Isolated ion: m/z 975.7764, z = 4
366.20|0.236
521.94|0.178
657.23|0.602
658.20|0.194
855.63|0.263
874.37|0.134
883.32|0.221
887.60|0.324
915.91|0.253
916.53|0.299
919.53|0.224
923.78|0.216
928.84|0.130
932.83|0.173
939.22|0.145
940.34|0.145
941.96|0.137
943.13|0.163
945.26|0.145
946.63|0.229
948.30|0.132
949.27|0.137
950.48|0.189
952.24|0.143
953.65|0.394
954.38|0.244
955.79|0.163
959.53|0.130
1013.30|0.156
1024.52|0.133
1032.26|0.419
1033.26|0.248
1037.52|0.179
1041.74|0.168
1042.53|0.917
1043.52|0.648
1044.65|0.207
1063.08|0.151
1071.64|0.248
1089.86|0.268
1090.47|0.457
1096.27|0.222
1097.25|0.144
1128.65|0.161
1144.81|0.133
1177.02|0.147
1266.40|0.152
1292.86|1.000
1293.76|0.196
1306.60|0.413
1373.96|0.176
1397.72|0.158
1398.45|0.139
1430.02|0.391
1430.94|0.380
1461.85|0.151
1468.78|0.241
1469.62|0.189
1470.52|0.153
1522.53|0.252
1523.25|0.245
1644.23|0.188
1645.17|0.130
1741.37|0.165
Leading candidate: LPAVGGNEGVGQVIAVGSSVSALKPGDWVIPANAGLGTWR [60%] / none of these [40%]
Annotation:
874.37,y8
945.26,y9
1042.53,y10
521.94,y10^2+
855.63,y16^2+
919.53,y17^2+
1461.85,b16
940.34,b21^2+
1032.26,b23^2+
1096.27,b24^2+
1144.81,b25^2+
1430.02,b30^2+
1024.52,y10-18
887.60,b20-18^2+
1043.52,y10 M+1

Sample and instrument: Species of origin: Mus musculus. Sample conditions: material: pulmonary artery smooth muscle cells; treatment: hypoxia. Enzymatic digestion was performed using trypsin. The experiment used Orbitrap Fusion ETD as its mass spectrometer. Fragments were measured at unit resolution, so match them within 0.5 m/z.